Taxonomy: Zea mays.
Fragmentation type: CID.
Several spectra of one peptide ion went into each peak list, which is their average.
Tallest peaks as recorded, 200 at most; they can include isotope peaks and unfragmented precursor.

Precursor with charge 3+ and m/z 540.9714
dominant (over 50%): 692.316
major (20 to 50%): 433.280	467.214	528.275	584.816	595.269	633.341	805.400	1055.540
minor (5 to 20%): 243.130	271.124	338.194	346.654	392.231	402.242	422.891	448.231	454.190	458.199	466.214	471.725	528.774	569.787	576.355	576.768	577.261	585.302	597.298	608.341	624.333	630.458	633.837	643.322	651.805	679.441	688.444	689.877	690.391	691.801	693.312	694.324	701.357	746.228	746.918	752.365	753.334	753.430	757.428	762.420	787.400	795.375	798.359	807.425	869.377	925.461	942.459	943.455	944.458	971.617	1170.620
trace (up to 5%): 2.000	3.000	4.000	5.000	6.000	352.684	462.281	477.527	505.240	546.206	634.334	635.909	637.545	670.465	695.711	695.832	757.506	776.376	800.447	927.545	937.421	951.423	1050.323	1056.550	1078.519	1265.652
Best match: EIIPIIHIPEFGDK (very strong, 99%)
Modifications: none
Intensity explained: 58%
Cleavages seen: 9 of 13
Stretches of unproven order: E1-I2, F11-K14
Assigned peaks: y4 466.214, y5 595.269, y6 692.316, y6^2 346.654, y7 805.400, y8 942.459, y8^2 471.725, y9 1055.540, y9^2 528.275, y10^2 584.816, y11 1265.652, y11^2 633.341, y12^2 689.877, b2 243.130, b6 679.441, y5-H2O 577.261, y7-H2O 787.400, y8-NH3 925.461, y11-H2O^2 624.333, b3-H2O 338.194, int(PEFGD) 546.206, y9^2 M+1 528.774, y11^2 M+1 633.837, y11^2 M+2 634.334, y6 M+1 693.312, y6 M+2 694.324, y8 M+1 943.455, y8 M+2 944.458, y9 M+1 1056.550